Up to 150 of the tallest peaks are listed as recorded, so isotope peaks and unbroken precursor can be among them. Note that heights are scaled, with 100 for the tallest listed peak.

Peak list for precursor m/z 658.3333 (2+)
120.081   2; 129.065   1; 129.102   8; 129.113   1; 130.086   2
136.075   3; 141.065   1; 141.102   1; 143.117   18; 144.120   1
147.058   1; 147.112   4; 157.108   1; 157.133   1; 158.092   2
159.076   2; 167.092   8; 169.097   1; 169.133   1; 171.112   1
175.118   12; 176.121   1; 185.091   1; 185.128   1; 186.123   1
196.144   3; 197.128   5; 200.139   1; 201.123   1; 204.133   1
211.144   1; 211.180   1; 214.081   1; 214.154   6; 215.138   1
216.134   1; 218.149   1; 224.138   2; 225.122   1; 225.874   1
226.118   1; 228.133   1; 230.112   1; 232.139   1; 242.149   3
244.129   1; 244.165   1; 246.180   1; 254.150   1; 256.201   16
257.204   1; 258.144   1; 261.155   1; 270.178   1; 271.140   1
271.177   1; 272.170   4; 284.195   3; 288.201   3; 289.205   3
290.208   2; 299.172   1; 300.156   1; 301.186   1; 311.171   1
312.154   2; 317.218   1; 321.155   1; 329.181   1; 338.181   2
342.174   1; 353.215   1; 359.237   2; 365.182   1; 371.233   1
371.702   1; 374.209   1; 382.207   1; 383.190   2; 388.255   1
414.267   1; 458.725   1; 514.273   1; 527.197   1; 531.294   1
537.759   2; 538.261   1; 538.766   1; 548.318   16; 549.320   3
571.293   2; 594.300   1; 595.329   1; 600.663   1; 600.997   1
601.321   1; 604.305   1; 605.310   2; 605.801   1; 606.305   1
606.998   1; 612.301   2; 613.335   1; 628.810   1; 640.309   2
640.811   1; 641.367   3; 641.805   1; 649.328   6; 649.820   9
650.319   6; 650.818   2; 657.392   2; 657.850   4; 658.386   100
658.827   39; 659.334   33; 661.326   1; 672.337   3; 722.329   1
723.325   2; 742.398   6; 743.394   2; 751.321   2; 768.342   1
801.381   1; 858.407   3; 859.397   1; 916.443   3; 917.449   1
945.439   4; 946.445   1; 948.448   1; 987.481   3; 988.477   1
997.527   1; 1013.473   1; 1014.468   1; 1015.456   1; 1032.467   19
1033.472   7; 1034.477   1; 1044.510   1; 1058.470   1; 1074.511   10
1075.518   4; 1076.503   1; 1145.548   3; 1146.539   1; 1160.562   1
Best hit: (+57.02)-LLSSGETGPQNR 85%
Mods: carbamidomethylation on the N-terminus
Chemical formula: C53H90N18O21
Error: -0.6 ppm
Backbone bonds with an ion: 9 of 11
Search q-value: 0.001
Observed mass: 1314.652 Da
Residues whose order the peaks leave open: P9-N11
Fragment matches: y10 at 1032.467, a1 at 143.117, a2 at 256.201, y1 at 175.118, prec-17^2 at 649.820, y10 isotope at 1033.472, prec-18^2 at 649.328, prec-17^2 isotope at 650.319, y9 at 945.439, b2 at 284.195, y11 at 1145.548, y6 at 672.337, y8 at 858.407, y1-17 at 158.092, prec-17^2 2nd isotope at 650.818, y5 at 571.293, a2 isotope at 257.204, a1 isotope at 144.120, y10 2nd isotope at 1034.477, y1 isotope at 176.121, y9 isotope at 946.445, y7 at 801.381, b1 at 171.112, y4 at 514.273, b3-18 at 353.215, y1-18 at 157.108, immonium R at 129.113, b3 at 371.233

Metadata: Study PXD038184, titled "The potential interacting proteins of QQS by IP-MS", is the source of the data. The biological material was derived from Arabidopsis thaliana. The sample: material: anthers; time: flower stage 12-15; extract: immunoprecipitate. Proteins were subjected to digestion with trypsin. Precursors were fragmented using HCD; instrument: LTQ.